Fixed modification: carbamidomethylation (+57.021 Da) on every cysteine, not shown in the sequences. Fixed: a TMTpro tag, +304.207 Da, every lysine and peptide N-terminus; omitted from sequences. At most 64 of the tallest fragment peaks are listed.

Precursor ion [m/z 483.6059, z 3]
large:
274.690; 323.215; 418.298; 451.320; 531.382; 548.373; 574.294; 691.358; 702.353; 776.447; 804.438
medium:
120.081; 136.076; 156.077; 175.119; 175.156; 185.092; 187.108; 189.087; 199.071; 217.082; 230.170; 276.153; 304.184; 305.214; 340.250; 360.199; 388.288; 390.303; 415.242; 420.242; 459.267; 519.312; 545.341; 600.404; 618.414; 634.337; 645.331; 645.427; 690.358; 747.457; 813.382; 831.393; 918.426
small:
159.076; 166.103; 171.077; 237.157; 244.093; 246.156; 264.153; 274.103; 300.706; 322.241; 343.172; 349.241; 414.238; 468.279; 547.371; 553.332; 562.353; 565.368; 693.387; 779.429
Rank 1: LLSEGADVNAR (prob. 99%)
Modifications: only the fixed ones
Monoisotopic mass: 1447.7955 Da
Precursor error: +0.2 ppm
Bond coverage: 10 of 10
Organism: Mus musculus
Observed mass: 1447.796 Da
Peaks accounted for:
| m/z | ion |
|---|---|
| 175.119 | y1 |
| 244.093 | int. GAD |
| 246.156 | y2 |
| 274.103 | int. SEG |
| 305.214 | tag ion |
| 343.172 | y3-NH3 |
| 360.199 | y3 |
| 390.303 | a1 |
| 418.298 | b1 |
| 459.267 | y4 |
| 531.382 | b2 |
| 574.294 | y5 |
| 600.404 | b3-H2O |
| 618.414 | b3 |
| 645.331 | y6 |
| 702.353 | y7 |
| 747.457 | b4 |
| 813.382 | y8-H2O |
| 831.393 | y8 |
| 918.426 | y9 |

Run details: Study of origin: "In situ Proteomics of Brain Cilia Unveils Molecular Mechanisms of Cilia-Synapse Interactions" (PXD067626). Sample organism: Mus musculus. Sample details: extract: streptavidin-enriched biotinylated proteins; fraction: fraction 4. Digest: trypsin. Precursor fragmentation: HCD.